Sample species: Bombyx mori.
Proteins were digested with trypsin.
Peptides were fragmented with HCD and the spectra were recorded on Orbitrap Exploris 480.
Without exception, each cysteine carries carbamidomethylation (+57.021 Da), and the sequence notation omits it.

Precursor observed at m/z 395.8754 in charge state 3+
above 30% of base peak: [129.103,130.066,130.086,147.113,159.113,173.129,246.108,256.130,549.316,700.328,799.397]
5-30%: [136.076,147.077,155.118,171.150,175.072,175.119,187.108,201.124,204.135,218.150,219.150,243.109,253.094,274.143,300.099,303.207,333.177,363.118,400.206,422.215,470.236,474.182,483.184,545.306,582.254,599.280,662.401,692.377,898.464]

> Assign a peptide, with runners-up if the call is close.
LSSVVTEHDAK
Confidence: 99%
Runners-up: none

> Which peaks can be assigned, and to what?
129.103,y1-H2O
700.328,y6
799.397,y7
147.113,y1
173.129,a2
130.086,y1-NH3
256.130,internal-SSV-H2O
201.124,b2
470.236,y4
218.150,y2
582.254,y5-NH3
483.184,internal-TEHD
599.280,y5
274.143,internal-SSV
333.177,y3
400.206,y7++
898.464,y8

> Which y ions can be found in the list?
y1, y2, y3, y4, y5, y6, y7 and y8.

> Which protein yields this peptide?
Tyrosine--tRNA ligase (A0A8R2M539), residues 133 to 143 (shared; other genes: 1).

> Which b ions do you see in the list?
b2.

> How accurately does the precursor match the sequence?
Against the calculated m/z of 395.8752, the error is +0.6 ppm.